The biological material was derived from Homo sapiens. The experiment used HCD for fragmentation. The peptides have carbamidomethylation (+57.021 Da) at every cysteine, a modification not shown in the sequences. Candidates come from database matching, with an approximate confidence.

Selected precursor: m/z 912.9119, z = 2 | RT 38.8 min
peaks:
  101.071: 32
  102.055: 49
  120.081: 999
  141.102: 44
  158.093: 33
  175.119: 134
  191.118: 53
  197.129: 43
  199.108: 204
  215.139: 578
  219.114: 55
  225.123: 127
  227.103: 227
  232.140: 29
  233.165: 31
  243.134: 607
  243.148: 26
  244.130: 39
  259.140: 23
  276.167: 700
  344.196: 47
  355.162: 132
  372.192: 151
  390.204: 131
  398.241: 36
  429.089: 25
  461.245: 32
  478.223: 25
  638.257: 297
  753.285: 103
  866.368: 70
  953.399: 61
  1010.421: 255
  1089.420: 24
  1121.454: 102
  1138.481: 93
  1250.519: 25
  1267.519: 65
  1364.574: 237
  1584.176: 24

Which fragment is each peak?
[(101.071, "Q immonium"), (102.055, "a1"), (120.081, "F immonium"), (158.093, "y1-NH3"), (175.119, "y1"), (191.118, "int FA-CO"), (199.108, "int PE-CO"), (215.139, "a2"), (219.114, "int FA"), (225.123, "b2-H2O"), (227.103, "int PE"), (243.134, "b2"), (259.140, "y2-NH3"), (276.167, "y2"), (355.162, "int PEQ"), (372.192, "b3-H2O"), (390.204, "b3"), (478.223, "y4"), (638.257, "y5"), (753.285, "y6"), (866.368, "y7"), (953.399, "y8"), (1010.421, "y9"), (1121.454, "y10-NH3"), (1138.481, "y10"), (1267.519, "y11"), (1364.574, "y12")]

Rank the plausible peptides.
ELFAPEQGSLDCSDTR
Confidence: 99%

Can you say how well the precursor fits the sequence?
The calculated m/z equals 912.9071; accordingly, the error equals +5.3 ppm.

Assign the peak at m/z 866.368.
Peak m/z 866.368 -> y7: the last 7 residues (LDCSDTR), charge 1+.

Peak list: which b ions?
b2 and b3.